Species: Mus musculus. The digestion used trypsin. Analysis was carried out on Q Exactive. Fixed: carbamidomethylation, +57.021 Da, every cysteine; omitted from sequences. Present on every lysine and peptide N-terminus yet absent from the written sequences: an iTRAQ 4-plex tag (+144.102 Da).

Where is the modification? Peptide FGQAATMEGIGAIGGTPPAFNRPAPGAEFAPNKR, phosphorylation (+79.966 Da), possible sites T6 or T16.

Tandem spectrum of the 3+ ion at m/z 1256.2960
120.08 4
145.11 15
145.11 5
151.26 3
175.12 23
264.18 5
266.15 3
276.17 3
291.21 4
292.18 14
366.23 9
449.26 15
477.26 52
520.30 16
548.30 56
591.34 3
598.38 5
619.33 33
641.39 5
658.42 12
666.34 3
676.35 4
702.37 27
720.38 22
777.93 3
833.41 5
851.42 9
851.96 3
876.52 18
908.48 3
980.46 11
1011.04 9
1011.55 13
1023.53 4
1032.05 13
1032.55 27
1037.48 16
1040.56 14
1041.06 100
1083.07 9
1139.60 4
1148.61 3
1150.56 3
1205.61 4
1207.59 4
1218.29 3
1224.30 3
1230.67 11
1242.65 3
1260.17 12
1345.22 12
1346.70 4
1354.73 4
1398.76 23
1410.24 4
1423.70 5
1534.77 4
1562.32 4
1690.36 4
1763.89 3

Site = T16; peptide = FGQAATMEGIGAIGGT[+79.9663]PPAFNRPAPGAEFAPNKR. T16 fits b6+ at 720.38, b8+ at 980.46 and b9+ at 1037.48; the alternative, T6, fails to.

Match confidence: confident, 99%
Ions assigned:
  120.08 immonium F
  145.11 intact tag
  175.12 y1+
  264.18 a1+
  266.15 PPA internal
  292.18 b1+
  449.26 a3+
  477.26 b3+
  520.30 a4+
  548.30 b4+
  591.34 a5+
  619.33 b5+
  641.39 y4-NH3+
  658.42 y4+
  702.37 b6-H2O+
  720.38 b6+
  777.93 y13++
  833.41 b7-H2O+
  851.42 b7+
  876.52 y6+
  908.48 y15++
  980.46 b8+
  1032.05 y18-H2O++
  1032.55 y18-NH3++
  1037.48 b9+
  1041.06 y18++
  1139.60 y21-H3PO4++
  1150.56 b10+
  1207.59 b11+
  1230.67 y10+
  1260.17 y24-H3PO4++
  1345.22 y26-H3PO4++
  1398.76 y12+